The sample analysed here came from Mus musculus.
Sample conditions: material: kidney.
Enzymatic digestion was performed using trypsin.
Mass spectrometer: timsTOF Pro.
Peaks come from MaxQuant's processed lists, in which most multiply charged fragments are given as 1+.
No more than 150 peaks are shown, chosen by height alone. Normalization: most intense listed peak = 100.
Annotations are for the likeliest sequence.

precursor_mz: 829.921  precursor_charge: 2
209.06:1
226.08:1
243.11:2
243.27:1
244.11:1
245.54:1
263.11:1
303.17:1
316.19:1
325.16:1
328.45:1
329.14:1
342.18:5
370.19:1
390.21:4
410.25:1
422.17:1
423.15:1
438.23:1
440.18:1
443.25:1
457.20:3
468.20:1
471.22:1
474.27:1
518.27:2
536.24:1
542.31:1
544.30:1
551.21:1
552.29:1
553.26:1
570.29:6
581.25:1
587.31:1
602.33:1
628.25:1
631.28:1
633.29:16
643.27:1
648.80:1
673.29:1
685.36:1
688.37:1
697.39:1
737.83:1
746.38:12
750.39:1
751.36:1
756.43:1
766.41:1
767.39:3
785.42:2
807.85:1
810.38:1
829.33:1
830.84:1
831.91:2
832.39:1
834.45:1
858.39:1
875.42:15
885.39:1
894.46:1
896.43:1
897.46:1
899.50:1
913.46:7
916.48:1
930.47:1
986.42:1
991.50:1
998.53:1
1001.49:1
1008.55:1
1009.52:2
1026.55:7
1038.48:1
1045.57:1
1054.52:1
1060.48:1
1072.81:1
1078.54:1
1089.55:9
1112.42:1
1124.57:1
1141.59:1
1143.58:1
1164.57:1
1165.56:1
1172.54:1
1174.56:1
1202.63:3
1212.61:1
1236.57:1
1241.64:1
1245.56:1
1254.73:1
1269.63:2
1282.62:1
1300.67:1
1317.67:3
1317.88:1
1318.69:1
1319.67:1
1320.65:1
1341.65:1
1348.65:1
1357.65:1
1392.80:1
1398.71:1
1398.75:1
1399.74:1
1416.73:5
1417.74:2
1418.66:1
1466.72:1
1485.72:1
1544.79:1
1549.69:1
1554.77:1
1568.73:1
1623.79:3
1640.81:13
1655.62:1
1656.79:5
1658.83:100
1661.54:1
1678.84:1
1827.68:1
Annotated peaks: 390.21 = y3+, 518.27 = y4+, 633.29 = y5+, 746.38 = y6+, 875.42 = y7+, 1089.55 = y8+, 1202.63 = y9+, 1317.67 = y10+, 1416.73 = y11+, 1544.79 = y12+, 243.11 = b2+, 342.18 = b3+, 457.20 = b4+, 570.29 = b5+, 913.46 = b7+, 1026.55 = b8+, 1269.63 = b10+, 858.39 = y7-NH3+, 1398.71 = y11-H2O+, 226.08 = b2-NH3+, 440.18 = b4-NH3+, 553.26 = b5-NH3+, 766.41 = b6-H2O+, 767.39 = b6-NH3+, 896.43 = b7-NH3+, 1008.55 = b8-H2O+, 1009.52 = b8-NH3+, 1466.72 = b12-H2O+, 1241.64 = a10+, 1658.83 = prec+, 443.25 = DLK(+86.04) internal, 244.11 = b2+ isotope, 1417.74 = y11+ isotope
Putative IDs:
  NQVDLK(+86.04)ELDQSQR - 90%
PTMs: hydroxyisobutyrylation on K6; Molecular formula: C68H115N21O27; Monoisotopic mass: 1657.8271 Da; Intensity explained: 77%; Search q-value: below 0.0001; Protein match: Na(+)/H(+) exchange regulatory cofactor NHE-RF3 (Pdzk1, Q9JIL4); Precursor neutral mass: 1657.827 Da; Residues the ladder does not order: S11-R13